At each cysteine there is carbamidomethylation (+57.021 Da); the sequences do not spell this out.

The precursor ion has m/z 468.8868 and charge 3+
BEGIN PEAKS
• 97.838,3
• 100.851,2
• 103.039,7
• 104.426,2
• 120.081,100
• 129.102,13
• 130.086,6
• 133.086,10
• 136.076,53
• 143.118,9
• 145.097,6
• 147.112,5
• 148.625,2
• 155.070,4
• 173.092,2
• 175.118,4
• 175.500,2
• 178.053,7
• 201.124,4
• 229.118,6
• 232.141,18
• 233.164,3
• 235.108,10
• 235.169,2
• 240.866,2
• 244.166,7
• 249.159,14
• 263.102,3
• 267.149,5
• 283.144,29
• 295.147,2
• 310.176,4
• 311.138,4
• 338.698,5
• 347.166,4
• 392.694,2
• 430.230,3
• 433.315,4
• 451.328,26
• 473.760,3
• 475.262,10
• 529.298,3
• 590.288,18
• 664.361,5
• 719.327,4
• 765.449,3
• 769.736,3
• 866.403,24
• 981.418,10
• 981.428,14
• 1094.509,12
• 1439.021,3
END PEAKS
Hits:
#1 FYIDFEN(+0.98)KDGR: firm, 99%
Molecular formula: C64H89N15O21 | Error: +2.0 ppm | Explained intensity: 63% | Bond coverage: 9 of 10 | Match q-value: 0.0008 | Residues whose order the peaks leave open: F1-Y2
Fragment annotation: 120.08 = immonium F | 136.08 = immonium Y | 175.12 = y1 | 201.12 = int ID-CO | 229.12 = int ID | 232.14 = y2 | 235.11 = int DF-CO | 263.10 = int DF | 283.14 = a2 | 311.14 = b2 | 347.17 = y3 | 475.26 = y4 | 590.29 = y5 | 719.33 = y6 | 866.40 = y7 | 981.43 = y8 | 1094.51 = y9

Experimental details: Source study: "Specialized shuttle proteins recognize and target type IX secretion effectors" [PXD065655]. The sample originates from Flavobacterium johnsoniae. Experimental condition: strain: CJ1827 (streptomycin-resistant derivative of ATCC 17061); material: cell lysate; medium: Casitone Yeast Extract (CYE); extract: anti-GFP co-immunoprecipitation after DSSO cross-linking. The proteins had been digested by trypsin. Tandem mass spectra were obtained on Q Exactive Plus. Fragments with a clear isotope pattern were recalculated as singly charged ions.